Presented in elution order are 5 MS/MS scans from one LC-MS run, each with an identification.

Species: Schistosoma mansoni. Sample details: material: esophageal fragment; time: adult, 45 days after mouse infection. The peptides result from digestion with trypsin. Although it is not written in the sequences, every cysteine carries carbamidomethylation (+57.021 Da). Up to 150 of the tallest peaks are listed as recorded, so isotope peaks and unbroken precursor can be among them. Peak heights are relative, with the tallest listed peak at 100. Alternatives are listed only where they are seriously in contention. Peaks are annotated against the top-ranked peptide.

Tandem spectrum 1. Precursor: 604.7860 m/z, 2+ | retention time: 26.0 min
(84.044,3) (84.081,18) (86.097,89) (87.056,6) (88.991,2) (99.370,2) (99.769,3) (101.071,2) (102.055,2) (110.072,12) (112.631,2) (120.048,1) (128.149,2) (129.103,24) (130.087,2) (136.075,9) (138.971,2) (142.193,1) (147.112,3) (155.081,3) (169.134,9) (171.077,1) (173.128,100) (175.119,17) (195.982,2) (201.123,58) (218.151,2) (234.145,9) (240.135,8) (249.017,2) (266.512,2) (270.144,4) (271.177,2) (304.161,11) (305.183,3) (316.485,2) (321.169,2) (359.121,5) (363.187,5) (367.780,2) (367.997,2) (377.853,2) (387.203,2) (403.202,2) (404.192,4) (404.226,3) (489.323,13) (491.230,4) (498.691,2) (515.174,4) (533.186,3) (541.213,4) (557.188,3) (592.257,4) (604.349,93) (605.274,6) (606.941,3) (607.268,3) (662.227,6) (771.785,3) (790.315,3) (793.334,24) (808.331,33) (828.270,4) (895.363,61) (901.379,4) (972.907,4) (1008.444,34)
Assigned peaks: 234.145 y2 +KS, 363.187 y3 +E, 592.257 y5 +ND, 808.331 y7 +SE, 895.363 y8 +S, 1008.444 y9 +I, 201.123 b2 +SL, 790.315 y7-H2O, 173.128 a2, 359.121 int. END, 84.044 imm. E-H2O, 84.081 imm. K-NH3, 86.097 imm. L/I, 87.056 imm. N, 102.055 imm. E
ID: SLISSENDEKS
Est. probability: 99%
Runners-up: none in contention
Calculated mass: 1207.5568 Da; Share of listed intensity explained: 56%; Bond coverage: 6 of 10; Residues the ladder does not order: S1-L2, S5-E6, N7-D8, K10-S11

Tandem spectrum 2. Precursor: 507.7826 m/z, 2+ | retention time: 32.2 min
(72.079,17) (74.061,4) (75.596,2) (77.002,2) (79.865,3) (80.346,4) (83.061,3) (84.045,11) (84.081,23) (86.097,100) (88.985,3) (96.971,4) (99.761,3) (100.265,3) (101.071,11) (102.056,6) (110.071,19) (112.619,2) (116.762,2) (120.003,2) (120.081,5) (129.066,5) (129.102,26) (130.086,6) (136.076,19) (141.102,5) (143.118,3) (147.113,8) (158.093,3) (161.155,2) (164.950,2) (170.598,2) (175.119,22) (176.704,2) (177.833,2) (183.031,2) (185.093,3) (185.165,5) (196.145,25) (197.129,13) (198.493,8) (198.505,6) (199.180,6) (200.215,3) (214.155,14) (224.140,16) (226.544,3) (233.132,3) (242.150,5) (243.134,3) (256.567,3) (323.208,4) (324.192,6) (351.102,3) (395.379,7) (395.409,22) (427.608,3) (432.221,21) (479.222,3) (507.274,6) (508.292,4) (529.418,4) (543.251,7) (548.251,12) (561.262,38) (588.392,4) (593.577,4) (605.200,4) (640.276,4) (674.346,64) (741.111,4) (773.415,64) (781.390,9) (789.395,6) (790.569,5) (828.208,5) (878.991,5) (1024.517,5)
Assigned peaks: 175.119 y1 +R, 432.221 y3 +QE, 561.262 y4 +E, 674.346 y5 +L, 773.415 y6 +V, 242.150 b2 +QL, 158.093 y1-NH3, 543.251 y4-H2O, 224.140 b2-H2O, 323.208 b3-H2O, 324.192 b3-NH3, 101.071 a1, 214.155 a2, 243.134 int. LE, 72.079 imm. V, 84.045 imm. E-H2O, 86.097 imm. L/I, 102.056 imm. E
ID: QLVLEQER
Est. probability: 99%
Runners-up: none in contention
Calculated mass: 1013.5506 Da; Share of listed intensity explained: 53%; Bond coverage: 5 of 7; Residues the ladder does not order: Q1-L2, Q6-E7

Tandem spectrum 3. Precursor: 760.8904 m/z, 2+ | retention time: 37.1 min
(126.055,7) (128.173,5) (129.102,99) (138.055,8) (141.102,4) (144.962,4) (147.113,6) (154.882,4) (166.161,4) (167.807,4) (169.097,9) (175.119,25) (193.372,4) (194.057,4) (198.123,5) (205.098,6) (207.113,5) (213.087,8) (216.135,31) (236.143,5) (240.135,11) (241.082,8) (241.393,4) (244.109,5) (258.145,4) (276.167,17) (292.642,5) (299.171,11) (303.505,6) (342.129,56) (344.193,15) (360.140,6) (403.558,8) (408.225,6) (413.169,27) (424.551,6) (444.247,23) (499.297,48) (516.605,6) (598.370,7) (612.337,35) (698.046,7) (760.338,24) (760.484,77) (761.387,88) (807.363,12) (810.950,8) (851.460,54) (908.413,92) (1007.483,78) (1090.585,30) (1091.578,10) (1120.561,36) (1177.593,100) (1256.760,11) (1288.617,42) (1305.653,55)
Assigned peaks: 175.119 y1 +R, 276.167 y2 +T, 807.363 y6, 908.413 y7 +T, 1007.483 y8 +V, 1120.561 y9 +L, 1177.593 y10 +G, 1305.653 y11 +Q, 216.135 b2 +SK, 344.193 b3 +Q, 1288.617 y11-NH3, 198.123 b2-H2O, 299.171 int. QGL, 342.129 int. EET-H2O, 360.140 int. EET
ID: SKQGLVTCLEETR
Est. probability: 99%
Runners-up: none in contention
Calculated mass: 1519.7664 Da; Share of listed intensity explained: 45%; Bond coverage: 8 of 12; Residues the ladder does not order: S1-K2, C8-E11

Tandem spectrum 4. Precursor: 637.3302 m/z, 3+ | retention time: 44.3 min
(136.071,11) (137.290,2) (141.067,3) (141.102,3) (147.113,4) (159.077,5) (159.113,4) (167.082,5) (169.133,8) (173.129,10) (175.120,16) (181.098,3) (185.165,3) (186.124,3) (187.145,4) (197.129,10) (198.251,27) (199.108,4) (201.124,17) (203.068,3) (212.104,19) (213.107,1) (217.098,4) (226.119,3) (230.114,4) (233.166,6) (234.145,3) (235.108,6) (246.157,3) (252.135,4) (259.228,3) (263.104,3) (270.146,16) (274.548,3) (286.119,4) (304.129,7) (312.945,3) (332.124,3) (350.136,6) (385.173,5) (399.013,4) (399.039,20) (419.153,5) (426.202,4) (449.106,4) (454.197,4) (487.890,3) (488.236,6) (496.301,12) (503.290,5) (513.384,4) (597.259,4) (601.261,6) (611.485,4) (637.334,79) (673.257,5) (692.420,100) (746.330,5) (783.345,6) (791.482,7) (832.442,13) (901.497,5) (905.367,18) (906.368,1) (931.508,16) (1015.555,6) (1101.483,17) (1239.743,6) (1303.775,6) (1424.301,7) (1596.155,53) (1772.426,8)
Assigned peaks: 175.120 y1 +R, 246.157 y2 +A, 496.301 y4 +LH, 692.420 y6 +PV, 905.367 b8, 673.257 b6-H2O, 1101.483 b10-H2O, 637.334 p^3, 906.368 b8 M+1
ID: EYSHSSVDLTVPVLHAR
Est. probability: 90%
Runners-up: none in contention
Calculated mass: 1908.9694 Da; Share of listed intensity explained: 36%; Bond coverage: 5 of 16; Residues the ladder does not order: E1-D8, L9-V11, P12-V13, L14-H15

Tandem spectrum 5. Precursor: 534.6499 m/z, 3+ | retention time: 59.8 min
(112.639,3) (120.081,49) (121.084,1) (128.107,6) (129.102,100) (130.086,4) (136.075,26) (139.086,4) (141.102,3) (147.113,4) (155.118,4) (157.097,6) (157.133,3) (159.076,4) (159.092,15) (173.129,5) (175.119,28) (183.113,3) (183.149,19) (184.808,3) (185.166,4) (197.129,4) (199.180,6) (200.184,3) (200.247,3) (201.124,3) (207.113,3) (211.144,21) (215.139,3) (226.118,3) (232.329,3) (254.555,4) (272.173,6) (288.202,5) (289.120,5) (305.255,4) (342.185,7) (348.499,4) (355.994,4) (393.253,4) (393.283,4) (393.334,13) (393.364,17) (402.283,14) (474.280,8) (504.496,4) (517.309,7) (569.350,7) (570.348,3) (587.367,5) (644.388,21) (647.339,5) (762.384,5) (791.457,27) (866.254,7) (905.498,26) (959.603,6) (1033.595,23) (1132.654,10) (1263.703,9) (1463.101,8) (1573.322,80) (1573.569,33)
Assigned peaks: 175.119 y1 +R, 288.202 y2 +L, 474.280 y3 +W, 587.367 y4 +I, 644.388 y5 +G, 791.457 y6 +F, 905.498 y7 +N, 1033.595 y8 +K, 1132.654 y9 +V, 1263.703 y10 +M, 569.350 b5, 342.185 int. PLM, 120.081 imm. F, 159.092 imm. W, 121.084 imm. F M+1
ID: KPLMVKNFGIWLR
Est. probability: 99%
Runners-up: none in contention
Calculated mass: 1600.9276 Da; Share of listed intensity explained: 33%; Bond coverage: 10 of 12; Residues the ladder does not order: K1-L3